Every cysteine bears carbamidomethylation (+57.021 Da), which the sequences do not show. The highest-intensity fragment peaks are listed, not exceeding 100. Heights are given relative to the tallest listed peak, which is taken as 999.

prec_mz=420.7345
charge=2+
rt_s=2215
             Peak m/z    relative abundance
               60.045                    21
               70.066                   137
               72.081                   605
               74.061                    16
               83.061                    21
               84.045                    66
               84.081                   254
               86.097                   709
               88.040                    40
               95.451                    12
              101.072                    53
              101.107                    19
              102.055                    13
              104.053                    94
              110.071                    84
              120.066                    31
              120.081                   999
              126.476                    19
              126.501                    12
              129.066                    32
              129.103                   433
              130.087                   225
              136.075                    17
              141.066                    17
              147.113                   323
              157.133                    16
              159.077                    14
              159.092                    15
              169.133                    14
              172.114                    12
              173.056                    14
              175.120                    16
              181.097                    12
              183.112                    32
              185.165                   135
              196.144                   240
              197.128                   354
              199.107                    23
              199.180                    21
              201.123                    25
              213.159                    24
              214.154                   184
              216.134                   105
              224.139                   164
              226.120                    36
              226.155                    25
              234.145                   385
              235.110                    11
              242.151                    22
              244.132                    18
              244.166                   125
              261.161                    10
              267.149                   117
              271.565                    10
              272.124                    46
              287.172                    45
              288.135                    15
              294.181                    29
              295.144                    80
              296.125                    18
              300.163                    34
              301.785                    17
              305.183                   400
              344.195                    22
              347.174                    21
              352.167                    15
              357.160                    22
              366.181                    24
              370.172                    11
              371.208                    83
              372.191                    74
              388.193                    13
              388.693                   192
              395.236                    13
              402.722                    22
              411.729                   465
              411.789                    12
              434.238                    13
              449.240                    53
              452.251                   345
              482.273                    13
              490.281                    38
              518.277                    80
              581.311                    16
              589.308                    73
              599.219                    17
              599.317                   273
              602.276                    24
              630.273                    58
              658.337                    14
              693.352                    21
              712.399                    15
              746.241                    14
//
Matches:
#1 QLFFASK (confidence 99%)
Modified residues: none | Calculated monoisotopic mass: 839.4541 Da | Mass error: +0.4 ppm | Cleavages seen: 6 of 6 | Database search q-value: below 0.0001 | From protein: RNA polymerase II transcription factor B subunit 2 (SMACR_00733, A0A8S9A1R6) | Residues: 481-487 | Residues the ladder does not order: none
Identified fragments: 60.045: Imm-S, 84.045: Imm-Q-17, 84.081: Imm-K-17, 86.097: Imm-L/I, 101.072: a1, 101.107: Imm-K, 120.081: Imm-F, 129.103: y1-18, 130.087: y1-17, 141.066: internal AS-18, 147.113: y1, 159.077: internal AS, 214.154: a2, 216.134: y2-18, 224.139: b2-18, 234.145: y2, 242.151: b2, 261.161: internal LF, 267.149: internal FF-28, 287.172: y3-18, 295.144: internal FF, 300.163: y5^2, 305.183: y3, 366.181: internal FFA, 371.208: b3-18, 372.191: b3-17, 411.729: precursor-18^2, 434.238: y4-18, 452.251: y4, 518.277: b4-18, 581.311: y5-18, 589.308: b5-18, 599.317: y5, 712.399: y6

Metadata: Sampled organism(s): Sordaria macrospora. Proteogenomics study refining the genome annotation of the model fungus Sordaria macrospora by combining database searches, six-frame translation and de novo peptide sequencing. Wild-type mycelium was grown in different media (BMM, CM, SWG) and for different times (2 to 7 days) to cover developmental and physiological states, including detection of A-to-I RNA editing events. Sample details: strain: R19027 (wild type); genotype: wild type; genome: PRJNA391581; material: mycelium; time: 7 days; medium: BMM liquid medium; method: trypsin digestion, pH 8. Proteins were proteolysed with trypsin.